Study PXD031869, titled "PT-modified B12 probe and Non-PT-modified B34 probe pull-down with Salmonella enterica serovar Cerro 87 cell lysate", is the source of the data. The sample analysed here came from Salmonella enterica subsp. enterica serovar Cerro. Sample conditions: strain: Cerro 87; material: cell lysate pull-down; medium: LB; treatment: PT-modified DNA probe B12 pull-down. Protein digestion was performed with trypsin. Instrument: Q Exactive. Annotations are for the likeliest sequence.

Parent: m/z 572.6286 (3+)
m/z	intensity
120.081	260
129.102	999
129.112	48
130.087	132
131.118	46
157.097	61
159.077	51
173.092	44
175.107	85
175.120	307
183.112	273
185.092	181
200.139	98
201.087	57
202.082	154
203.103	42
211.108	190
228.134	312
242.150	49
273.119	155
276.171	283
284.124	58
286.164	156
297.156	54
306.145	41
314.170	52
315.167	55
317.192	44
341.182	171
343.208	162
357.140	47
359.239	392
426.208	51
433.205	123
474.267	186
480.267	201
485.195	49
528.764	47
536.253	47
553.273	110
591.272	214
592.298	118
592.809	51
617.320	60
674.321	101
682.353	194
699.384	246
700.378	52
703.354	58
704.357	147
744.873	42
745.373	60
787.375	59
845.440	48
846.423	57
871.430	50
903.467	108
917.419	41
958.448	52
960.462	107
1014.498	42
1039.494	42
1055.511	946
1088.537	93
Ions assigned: 175.12 is y1 +R, 359.24 is y3 +AI, 474.27 is y4 +D, 286.16 is y5++ +P, 699.38 is y6 +Q, 871.43 is y8 +GD, 958.45 is y9 +S, 1055.51 is y10 +P, 592.30 is y11++ +K, 744.87 is y14++ +SAF, 228.13 is b2 +LN, 315.17 is b3 +S, 845.44 is b8, 682.35 is y6-NH3, 341.18 is y6-H2O++, 211.11 is b2-NH3, 297.16 is b3-H2O, 200.14 is a2, 157.10 is int. PS-CO, 159.08 is int. SA, 185.09 is int. PS, 202.08 is int. NS, 273.12 is int. NSA, 276.17 is int. FK, 284.12 is int. PDA, 306.15 is int. SAF, 357.14 is int. PSGD, 120.08 is Imm-F, 745.37 is y14++ isotope
Likeliest peptide: LNSAFKPSGDQPDAIR, 99%
Modified residues: none; Chemical formula: C74H118N22O25; Calculated monoisotopic mass: 1714.8638 Da; Error: +0.1 ppm; Bond coverage: 11 of 15; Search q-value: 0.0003; Order not fixed by the main ion series: L1-N2, A4-F5, G9-D10, A14-I15
Further peaks fit a co-eluting peptide: SSQHIYAQVISADGNK, charge 3, m/z 573.29; its peaks: 433.21 is y4, 553.27 is b5, 591.27 is y6, 704.36 is y7, 787.38 is b7, 1014.50 is b9